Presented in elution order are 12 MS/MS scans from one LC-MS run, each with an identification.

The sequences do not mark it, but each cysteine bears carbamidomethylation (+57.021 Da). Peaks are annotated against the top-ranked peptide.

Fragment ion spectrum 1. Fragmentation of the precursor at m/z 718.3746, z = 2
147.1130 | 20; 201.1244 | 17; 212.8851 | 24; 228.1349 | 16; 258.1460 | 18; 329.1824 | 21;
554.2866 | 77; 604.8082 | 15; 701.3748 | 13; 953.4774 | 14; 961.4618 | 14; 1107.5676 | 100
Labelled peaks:
| m/z | ion |
|---|---|
| 147.1130 | y1 |
| 1107.5676 | y10 |
| 554.2866 | y10++ |
| 604.8082 | y11++ |
| 228.1349 | b3 |
| 329.1824 | b4 |
| 258.1460 | y2-H2O |
| 201.1244 | int VT |
Best hit: AGVTPGPHAQIMEK (high, 90%)
Formula: C62H102N18O19S | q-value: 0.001 | Observed mass: 1434.735 Da | Order not shown by the fragments: A1-V3, P5-E13

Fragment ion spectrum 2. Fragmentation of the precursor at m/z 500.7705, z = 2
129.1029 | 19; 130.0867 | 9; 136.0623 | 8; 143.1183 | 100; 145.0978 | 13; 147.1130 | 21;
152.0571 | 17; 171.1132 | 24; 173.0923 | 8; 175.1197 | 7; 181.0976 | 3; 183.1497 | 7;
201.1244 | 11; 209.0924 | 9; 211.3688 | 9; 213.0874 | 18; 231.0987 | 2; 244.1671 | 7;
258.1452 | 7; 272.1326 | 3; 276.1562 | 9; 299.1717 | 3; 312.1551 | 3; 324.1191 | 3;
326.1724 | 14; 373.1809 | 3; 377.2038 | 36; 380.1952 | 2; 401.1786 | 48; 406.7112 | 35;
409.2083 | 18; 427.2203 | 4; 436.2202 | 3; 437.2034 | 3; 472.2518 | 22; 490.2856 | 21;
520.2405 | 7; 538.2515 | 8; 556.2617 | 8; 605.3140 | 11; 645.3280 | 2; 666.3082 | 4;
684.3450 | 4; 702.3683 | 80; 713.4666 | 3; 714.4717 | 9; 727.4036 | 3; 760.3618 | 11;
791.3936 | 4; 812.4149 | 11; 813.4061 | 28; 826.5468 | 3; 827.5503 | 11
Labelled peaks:
| m/z | ion |
|---|---|
| 147.1130 | y1 |
| 276.1562 | y2 |
| 377.2038 | y3 |
| 490.2856 | y4 |
| 605.3140 | y5 |
| 702.3683 | y6 |
| 171.1132 | b2 |
| 299.1717 | b3 |
| 129.1029 | y1-H2O |
| 130.0867 | y1-NH3 |
| 258.1452 | y2-H2O |
| 812.4149 | y7-H2O |
| 813.4061 | y7-NH3 |
| 406.7112 | y7-H2O++ |
| 143.1183 | a2 |
| 213.0874 | int PD |
| 231.0987 | int TE |
| 326.1724 | int PDI |
| 427.2203 | int PDIT |
| 556.2617 | int PDITE |
Best hit: GIQPDITEK (very high, 99%)
Formula: C43H73N11O16 | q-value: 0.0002 | Observed mass: 999.526 Da | Order not shown by the fragments: G1-I2

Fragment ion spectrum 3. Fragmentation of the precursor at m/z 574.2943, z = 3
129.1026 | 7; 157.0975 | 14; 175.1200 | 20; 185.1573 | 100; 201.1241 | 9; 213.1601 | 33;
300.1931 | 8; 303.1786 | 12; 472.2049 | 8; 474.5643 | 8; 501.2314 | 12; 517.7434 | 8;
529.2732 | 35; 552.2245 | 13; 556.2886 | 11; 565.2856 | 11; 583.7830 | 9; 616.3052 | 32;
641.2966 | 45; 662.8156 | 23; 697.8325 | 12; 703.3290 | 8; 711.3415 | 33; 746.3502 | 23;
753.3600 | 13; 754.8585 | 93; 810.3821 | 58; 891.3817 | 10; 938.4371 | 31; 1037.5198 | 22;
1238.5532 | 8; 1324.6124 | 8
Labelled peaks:
| m/z | ion |
|---|---|
| 175.1200 | y1 |
| 303.1786 | y2 |
| 529.2732 | y4 |
| 616.3052 | y5 |
| 753.3600 | y6 |
| 810.3821 | y7 |
| 938.4371 | y8 |
| 1037.5198 | y9 |
| 583.7830 | y10++ |
| 1324.6124 | y12 |
| 662.8156 | y12++ |
| 711.3415 | y13++ |
| 474.5643 | y13+++ |
| 754.8585 | y14++ |
| 213.1601 | b2 |
| 300.1931 | b3 |
| 746.3502 | y14-NH3++ |
| 201.1241 | int LS |
Best hit: VLSPSAEVQGHSPEQR (very high, 99%)
Formula: C72H117N23O26 | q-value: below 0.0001 | Observed mass: 1719.861 Da | Order not shown by the fragments: V1-L2, S5-A6, P13-E14

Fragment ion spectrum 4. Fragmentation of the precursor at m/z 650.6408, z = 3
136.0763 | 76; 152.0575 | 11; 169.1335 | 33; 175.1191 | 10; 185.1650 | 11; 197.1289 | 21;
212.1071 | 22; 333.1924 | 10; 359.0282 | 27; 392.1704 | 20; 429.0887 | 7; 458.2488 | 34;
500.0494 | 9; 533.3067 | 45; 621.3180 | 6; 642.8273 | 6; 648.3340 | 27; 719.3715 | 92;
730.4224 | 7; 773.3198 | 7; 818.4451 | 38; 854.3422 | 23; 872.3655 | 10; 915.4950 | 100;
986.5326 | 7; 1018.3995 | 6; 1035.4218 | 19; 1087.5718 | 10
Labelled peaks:
| m/z | ion |
|---|---|
| 175.1191 | y1 |
| 333.1924 | y3 |
| 533.3067 | y5 |
| 648.3340 | y6 |
| 719.3715 | y7 |
| 818.4451 | y8 |
| 915.4950 | y9 |
| 458.2488 | y9++ |
| 872.3655 | b9 |
| 1035.4218 | b10 |
| 854.3422 | b9-H2O |
| 169.1335 | int PV-CO |
| 197.1289 | int PV |
| 136.0763 | imm. Y |
Best hit: M[Oxidation]PHSASTGSYPVADSLSAR (high, 90%)
Formula: C81H128N24O30S | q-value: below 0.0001 | Observed mass: 1948.901 Da | Order not shown by the fragments: M1-S9, S15-L16, S17-A18

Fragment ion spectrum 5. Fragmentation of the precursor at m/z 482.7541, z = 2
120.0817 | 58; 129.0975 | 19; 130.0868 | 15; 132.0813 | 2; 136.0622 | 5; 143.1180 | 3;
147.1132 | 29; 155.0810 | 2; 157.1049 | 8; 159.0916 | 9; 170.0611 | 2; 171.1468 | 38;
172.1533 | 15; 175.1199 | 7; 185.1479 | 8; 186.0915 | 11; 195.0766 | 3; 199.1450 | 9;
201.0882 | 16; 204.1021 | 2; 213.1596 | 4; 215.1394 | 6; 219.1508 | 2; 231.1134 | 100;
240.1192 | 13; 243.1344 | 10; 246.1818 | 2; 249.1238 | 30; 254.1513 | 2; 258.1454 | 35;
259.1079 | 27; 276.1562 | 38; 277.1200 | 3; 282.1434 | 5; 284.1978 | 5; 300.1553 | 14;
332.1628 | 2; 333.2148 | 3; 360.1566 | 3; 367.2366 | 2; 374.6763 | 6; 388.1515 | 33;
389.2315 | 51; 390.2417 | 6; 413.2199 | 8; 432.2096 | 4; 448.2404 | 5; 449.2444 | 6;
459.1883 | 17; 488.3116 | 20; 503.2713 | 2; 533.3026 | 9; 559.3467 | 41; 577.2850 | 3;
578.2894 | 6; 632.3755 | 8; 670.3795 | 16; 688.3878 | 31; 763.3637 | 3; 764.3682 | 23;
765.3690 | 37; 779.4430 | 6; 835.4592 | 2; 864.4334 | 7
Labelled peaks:
| m/z | ion |
|---|---|
| 147.1132 | y1 |
| 276.1562 | y2 |
| 488.3116 | y4 |
| 559.3467 | y5 |
| 688.3878 | y6 |
| 835.4592 | y7 |
| 277.1200 | b2 |
| 130.0868 | y1-NH3 |
| 258.1454 | y2-H2O |
| 670.3795 | y6-H2O |
| 259.1079 | b2-H2O |
| 388.1515 | b3-H2O |
| 459.1883 | b4-H2O |
| 249.1238 | a2 |
| 201.0882 | int EA |
| 213.1596 | int VI |
| 215.1394 | int IE-CO |
| 243.1344 | int IE |
| 282.1434 | int EAV-H2O |
| 284.1978 | int AVI |
| 300.1553 | int EAV |
| 120.0817 | imm. F |
Best hit: EFEAVIEK (very high, 99%)
Formula: C44H69N9O15 | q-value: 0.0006 | Observed mass: 963.494 Da | Order not shown by the fragments: V5-I6
Another precursor seems to contribute: VVWEDSVK, charge 2, m/z 481.25; its peaks: b2 199.1450, y2 246.1818, y3 333.2148, y4 448.2404, y5 577.2850, y6 763.3637

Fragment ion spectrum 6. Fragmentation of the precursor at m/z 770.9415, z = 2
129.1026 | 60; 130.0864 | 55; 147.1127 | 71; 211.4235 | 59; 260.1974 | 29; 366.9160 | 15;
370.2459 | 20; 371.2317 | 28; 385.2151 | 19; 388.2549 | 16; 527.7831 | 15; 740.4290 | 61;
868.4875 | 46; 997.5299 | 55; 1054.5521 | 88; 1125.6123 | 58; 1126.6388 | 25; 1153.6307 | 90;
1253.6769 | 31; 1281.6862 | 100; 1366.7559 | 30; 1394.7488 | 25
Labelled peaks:
| m/z | ion |
|---|---|
| 147.1127 | y1 |
| 260.1974 | y2 |
| 388.2549 | y3 |
| 385.2151 | b3 |
| 740.4290 | b6 |
| 868.4875 | b7 |
| 997.5299 | b8 |
| 1054.5521 | b9 |
| 527.7831 | b9++ |
| 1153.6307 | b10 |
| 1281.6862 | b11 |
| 1394.7488 | b12 |
| 129.1026 | y1-H2O |
| 130.0864 | y1-NH3 |
| 370.2459 | y3-H2O |
| 371.2317 | y3-NH3 |
| 1253.6769 | y11-H2O |
Best hit: IRDELLQEGVQLK (very high, 99%)
Formula: C67H117N19O22 | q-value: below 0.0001 | Observed mass: 1539.868 Da | Order not shown by the fragments: I1-D3, E4-L6

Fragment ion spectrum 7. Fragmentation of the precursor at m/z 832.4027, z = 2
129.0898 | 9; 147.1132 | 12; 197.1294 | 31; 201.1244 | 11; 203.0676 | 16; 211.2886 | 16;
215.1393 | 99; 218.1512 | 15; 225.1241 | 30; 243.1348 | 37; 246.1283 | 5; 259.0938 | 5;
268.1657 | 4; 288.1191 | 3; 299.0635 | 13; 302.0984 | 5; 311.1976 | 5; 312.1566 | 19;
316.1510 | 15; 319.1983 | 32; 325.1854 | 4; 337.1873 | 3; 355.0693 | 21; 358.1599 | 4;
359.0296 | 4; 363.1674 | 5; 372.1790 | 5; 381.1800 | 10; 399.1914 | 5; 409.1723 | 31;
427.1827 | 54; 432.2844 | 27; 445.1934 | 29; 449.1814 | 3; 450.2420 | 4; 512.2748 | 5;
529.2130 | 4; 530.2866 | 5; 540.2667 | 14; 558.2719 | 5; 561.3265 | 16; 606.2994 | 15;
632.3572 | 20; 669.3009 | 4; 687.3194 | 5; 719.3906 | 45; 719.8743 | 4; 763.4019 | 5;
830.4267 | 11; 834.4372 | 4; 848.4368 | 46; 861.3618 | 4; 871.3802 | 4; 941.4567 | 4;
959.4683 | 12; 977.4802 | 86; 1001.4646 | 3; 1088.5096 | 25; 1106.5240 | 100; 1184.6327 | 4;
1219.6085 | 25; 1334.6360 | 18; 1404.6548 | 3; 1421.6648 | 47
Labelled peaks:
| m/z | ion |
|---|---|
| 147.1132 | y1 |
| 218.1512 | y2 |
| 319.1983 | y3 |
| 432.2844 | y4 |
| 561.3265 | y5 |
| 632.3572 | y6 |
| 719.3906 | y7 |
| 848.4368 | y8 |
| 977.4802 | y9 |
| 1106.5240 | y10 |
| 1219.6085 | y11 |
| 1334.6360 | y12 |
| 1421.6648 | y13 |
| 243.1348 | b2 |
| 445.1934 | b4 |
| 687.3194 | b6 |
| 201.1244 | y2-NH3 |
| 830.4267 | y8-H2O |
| 959.4683 | y9-H2O |
| 1088.5096 | y10-H2O |
| 225.1241 | b2-H2O |
| 312.1566 | b3-H2O |
| 427.1827 | b4-H2O |
| 540.2667 | b5-H2O |
| 215.1393 | a2 |
| 203.0676 | int SD |
| 259.0938 | int EE |
| 288.1191 | int ESA |
| 316.1510 | int LSD |
| 358.1599 | int DLE |
| 372.1790 | int LEE |
Best hit: ELSDLEEESAELTAK (very high, 99%)
Formula: C69H114N16O31 | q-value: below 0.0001 | Observed mass: 1662.791 Da | Order not shown by the fragments: E1-L2

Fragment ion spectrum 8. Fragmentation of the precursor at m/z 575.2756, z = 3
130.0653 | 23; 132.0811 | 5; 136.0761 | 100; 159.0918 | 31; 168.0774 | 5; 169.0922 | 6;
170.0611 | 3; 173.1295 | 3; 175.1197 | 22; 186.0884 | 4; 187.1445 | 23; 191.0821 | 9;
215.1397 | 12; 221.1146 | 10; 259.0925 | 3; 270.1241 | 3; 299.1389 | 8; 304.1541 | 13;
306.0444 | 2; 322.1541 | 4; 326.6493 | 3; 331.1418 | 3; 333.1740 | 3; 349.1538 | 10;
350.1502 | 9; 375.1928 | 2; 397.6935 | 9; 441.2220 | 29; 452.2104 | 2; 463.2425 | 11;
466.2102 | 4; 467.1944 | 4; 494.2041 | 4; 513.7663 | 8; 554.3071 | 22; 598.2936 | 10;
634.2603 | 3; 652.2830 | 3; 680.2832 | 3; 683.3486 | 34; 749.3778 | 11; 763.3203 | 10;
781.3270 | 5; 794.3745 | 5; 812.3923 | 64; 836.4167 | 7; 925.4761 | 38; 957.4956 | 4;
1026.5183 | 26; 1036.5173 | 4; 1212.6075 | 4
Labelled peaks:
| m/z | ion |
|---|---|
| 175.1197 | y1 |
| 441.2220 | y3 |
| 221.1146 | y3++ |
| 554.3071 | y4 |
| 683.3486 | y5 |
| 812.3923 | y6 |
| 925.4761 | y7 |
| 463.2425 | y7++ |
| 1026.5183 | y8 |
| 513.7663 | y8++ |
| 1212.6075 | y9 |
| 186.0884 | b2 |
| 349.1538 | b3 |
| 333.1740 | y5-H2O++ |
| 794.3745 | y6-H2O |
| 397.6935 | y6-H2O++ |
| 598.2936 | y9-NH3++ |
| 168.0774 | b2-H2O |
| 331.1418 | b3-H2O |
| 494.2041 | b4-H2O |
| 680.2832 | b5-H2O |
| 781.3270 | b6-H2O |
| 187.1445 | int TL-CO |
| 215.1397 | int TL |
| 259.0925 | int EE |
| 322.1541 | int YW-CO |
| 350.1502 | int YW |
| 136.0761 | imm. Y |
| 159.0918 | imm. W |
Best hit: QGYYWTLEEIHER (very high, 99%)
Formula: C79H110N20O24 | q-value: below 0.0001 | Observed mass: 1722.805 Da | Order not shown by the fragments: Q1-G2, H11-E12

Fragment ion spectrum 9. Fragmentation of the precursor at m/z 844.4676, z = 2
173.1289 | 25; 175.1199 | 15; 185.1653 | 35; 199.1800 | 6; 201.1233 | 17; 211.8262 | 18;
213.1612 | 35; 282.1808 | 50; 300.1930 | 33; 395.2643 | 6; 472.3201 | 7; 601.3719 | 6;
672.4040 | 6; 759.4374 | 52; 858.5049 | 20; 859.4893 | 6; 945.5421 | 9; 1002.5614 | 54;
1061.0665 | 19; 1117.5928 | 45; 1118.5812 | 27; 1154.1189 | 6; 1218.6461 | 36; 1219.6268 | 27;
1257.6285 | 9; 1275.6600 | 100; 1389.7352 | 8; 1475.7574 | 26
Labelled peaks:
| m/z | ion |
|---|---|
| 175.1199 | y1 |
| 472.3201 | y4 |
| 601.3719 | y5 |
| 672.4040 | y6 |
| 759.4374 | y7 |
| 858.5049 | y8 |
| 945.5421 | y9 |
| 1002.5614 | y10 |
| 1117.5928 | y11 |
| 1218.6461 | y12 |
| 1275.6600 | y13 |
| 1475.7574 | y15 |
| 213.1612 | b2 |
| 300.1930 | b3 |
| 1257.6285 | y13-H2O |
| 282.1808 | b3-H2O |
| 395.2643 | b4-H2O |
| 185.1653 | a2 |
| 173.1289 | int LS-CO |
| 201.1233 | int LS |
Best hit: VLSIGTDGSVSAEALIR (very high, 99%)
Formula: C72H126N20O26 | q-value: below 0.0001 | Observed mass: 1686.921 Da | Order not shown by the fragments: V1-L2, A14-I16

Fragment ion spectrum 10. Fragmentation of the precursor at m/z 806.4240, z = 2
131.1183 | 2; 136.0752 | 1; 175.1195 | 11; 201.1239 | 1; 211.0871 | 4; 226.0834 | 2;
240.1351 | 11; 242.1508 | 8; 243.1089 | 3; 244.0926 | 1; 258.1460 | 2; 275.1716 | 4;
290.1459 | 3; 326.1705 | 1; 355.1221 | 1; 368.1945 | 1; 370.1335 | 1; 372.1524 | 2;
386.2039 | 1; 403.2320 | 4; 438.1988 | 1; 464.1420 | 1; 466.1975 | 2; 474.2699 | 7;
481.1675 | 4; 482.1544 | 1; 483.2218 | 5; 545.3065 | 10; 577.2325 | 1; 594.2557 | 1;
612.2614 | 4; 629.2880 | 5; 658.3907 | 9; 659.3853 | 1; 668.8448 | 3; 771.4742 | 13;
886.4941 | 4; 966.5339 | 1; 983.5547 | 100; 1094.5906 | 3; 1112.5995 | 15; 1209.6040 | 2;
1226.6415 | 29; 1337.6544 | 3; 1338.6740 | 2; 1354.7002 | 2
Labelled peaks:
| m/z | ion |
|---|---|
| 175.1195 | y1 |
| 290.1459 | y2 |
| 403.2320 | y3 |
| 474.2699 | y4 |
| 545.3065 | y5 |
| 658.3907 | y6 |
| 771.4742 | y7 |
| 886.4941 | y8 |
| 983.5547 | y9 |
| 1112.5995 | y10 |
| 1226.6415 | y11 |
| 1354.7002 | y12 |
| 258.1460 | b3 |
| 386.2039 | b4 |
| 629.2880 | b6 |
| 1209.6040 | b12 |
| 966.5339 | y9-NH3 |
| 1094.5906 | y10-H2O |
| 668.8448 | y12-H2O++ |
| 240.1351 | b3-H2O |
| 368.1945 | b4-H2O |
| 483.2218 | b5-NH3 |
| 612.2614 | b6-NH3 |
| 201.1239 | int SL |
| 226.0834 | int NE-H2O |
| 242.1508 | int LQ |
| 243.1089 | int QN |
| 244.0926 | int NE |
| 326.1705 | int PDI |
| 372.1524 | int QNE |
Best hit: GSLQNEPDILAALDR (very high, 99%)
Formula: C68H114N20O25 | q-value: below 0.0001 | Observed mass: 1610.833 Da | Order not shown by the fragments: G1-L3

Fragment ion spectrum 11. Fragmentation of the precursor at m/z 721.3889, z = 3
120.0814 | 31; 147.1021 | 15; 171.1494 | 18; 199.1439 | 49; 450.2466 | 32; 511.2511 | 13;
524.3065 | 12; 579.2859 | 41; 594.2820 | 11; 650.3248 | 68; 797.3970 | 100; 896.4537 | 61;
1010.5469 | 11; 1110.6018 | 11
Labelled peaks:
| m/z | ion |
|---|---|
| 450.2466 | y4 |
| 579.2859 | y5 |
| 650.3248 | y6 |
| 797.3970 | y7 |
| 896.4537 | y8 |
| 1110.6018 | y10 |
| 199.1439 | b2 |
| 524.3065 | b5-H2O |
| 171.1494 | a2 |
| 511.2511 | int PLGNE |
| 120.0814 | imm. F |
Best hit: VVITEPLGNETLVFAEFAGR (high, 90%)
Formula: C99H156N24O30 | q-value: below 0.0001 | Observed mass: 2161.145 Da | Order not shown by the fragments: I3-E10, T11-L12, F17-R20

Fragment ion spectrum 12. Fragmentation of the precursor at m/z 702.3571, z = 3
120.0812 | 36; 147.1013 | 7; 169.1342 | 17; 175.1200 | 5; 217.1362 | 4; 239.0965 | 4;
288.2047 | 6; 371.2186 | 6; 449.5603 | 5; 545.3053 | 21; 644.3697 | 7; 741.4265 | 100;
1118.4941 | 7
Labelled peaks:
| m/z | ion |
|---|---|
| 175.1200 | y1 |
| 288.2047 | y2 |
| 545.3053 | y5 |
| 644.3697 | y6 |
| 741.4265 | y7 |
| 371.2186 | y7++ |
| 1118.4941 | b10 |
| 217.1362 | a2 |
| 120.0812 | imm. F |
Best hit: IMWFDEPAAGFVPVAGELR (high, 90%)
Formula: C99H145N23O26S | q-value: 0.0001 | Observed mass: 2104.049 Da | Order not shown by the fragments: I1-G10, F11-V12, A15-E17

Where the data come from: Taxonomy: Brucella abortus. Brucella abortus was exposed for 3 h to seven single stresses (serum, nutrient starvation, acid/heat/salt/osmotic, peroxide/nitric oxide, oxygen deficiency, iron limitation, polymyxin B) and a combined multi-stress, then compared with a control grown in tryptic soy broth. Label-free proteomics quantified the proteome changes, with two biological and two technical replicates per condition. Conditions of this sample: strain: 104-M; material: cells. The proteins underwent trypsin digestion. Source instrument: Q Exactive.